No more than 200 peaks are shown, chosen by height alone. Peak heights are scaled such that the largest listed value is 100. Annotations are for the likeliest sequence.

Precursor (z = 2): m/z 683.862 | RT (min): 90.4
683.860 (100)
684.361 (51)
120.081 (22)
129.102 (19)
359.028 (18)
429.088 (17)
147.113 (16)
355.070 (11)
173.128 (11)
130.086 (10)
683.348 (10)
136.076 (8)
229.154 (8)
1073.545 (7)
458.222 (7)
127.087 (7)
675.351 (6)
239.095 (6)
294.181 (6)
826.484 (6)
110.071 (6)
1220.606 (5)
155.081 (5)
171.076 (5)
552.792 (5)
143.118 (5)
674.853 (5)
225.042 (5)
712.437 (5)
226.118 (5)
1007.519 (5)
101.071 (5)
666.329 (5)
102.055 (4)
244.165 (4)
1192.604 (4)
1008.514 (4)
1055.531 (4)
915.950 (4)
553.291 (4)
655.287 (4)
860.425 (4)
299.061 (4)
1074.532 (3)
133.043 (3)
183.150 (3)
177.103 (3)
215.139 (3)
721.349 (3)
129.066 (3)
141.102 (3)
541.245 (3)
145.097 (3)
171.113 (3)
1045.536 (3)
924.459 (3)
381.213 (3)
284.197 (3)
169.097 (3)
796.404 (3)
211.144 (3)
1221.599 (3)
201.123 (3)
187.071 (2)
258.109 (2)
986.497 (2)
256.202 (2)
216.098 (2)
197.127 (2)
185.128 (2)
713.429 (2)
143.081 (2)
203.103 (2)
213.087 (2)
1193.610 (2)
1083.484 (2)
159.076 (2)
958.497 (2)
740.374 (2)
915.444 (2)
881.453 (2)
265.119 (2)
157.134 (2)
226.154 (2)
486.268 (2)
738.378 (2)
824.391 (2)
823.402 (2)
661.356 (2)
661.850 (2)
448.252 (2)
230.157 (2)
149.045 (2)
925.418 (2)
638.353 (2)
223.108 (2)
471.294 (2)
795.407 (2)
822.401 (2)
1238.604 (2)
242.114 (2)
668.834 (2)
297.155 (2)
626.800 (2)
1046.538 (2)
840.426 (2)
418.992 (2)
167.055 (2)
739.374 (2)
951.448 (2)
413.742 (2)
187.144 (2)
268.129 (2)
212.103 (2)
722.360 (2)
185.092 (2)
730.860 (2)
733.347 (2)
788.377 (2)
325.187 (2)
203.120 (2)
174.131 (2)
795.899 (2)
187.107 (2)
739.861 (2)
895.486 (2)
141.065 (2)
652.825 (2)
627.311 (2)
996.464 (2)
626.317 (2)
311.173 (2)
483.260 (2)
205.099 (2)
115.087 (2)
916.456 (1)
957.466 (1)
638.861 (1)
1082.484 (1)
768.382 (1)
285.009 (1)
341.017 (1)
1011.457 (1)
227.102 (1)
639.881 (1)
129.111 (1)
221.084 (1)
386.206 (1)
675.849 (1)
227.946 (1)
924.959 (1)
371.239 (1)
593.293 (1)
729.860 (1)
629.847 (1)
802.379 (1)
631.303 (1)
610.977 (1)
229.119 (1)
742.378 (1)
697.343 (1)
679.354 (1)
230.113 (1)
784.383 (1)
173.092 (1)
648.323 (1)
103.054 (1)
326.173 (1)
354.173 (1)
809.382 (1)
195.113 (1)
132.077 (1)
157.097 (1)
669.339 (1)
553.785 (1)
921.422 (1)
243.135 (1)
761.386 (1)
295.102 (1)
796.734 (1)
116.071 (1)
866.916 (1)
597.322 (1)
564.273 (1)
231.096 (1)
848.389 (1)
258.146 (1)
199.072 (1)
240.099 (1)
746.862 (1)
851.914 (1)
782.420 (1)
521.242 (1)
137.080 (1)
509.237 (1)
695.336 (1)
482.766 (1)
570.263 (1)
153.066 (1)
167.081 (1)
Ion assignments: y1 +K at 147.113 | y2 +F at 294.181 | y3 +S at 381.213 | y4 +C[Carbamidomethyl] at 541.245 | y5 +N at 655.287 | y6 +L at 768.382 | y7 +L at 881.453 | y10^2+ +TRD at 627.311 | b2 +LT at 215.139 | b3 +R at 371.239 | b4 +D at 486.268 | b6 +LL at 712.437 | b7 +N at 826.484 | b7^2+ at 413.742 | b8 +C[Carbamidomethyl] at 986.497 | b9 +S at 1073.545 | b10 +F at 1220.606 | y1-18 at 129.102 | y1-17 at 130.086 | b2-18 at 197.127 | b9-18 at 1055.531 | a2 at 187.144 | precursor-18^2+ at 674.853 | precursor-17^2+ at 675.351 | precursor^2+ at 683.860 | Imm-F at 120.081 | Imm-C(cam) at 133.043 | precursor-17^2+ isotope at 675.849 | precursor^2+ isotope at 684.361 | b10 isotope at 1221.599
Top candidate: LTRDLLNC[Carbamidomethyl]SFK, 0.99
Chemical formula: C59H99N17O18S
Matched intensity: 41%
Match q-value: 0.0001
Protein's organism: Homo sapiens
Precursor neutral mass: 1365.709 Da
Order not fixed by the main ion series: none

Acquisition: Sample origin: Homo sapiens. Proteins were subjected to digestion with trypsin. Ions fragmented via HCD.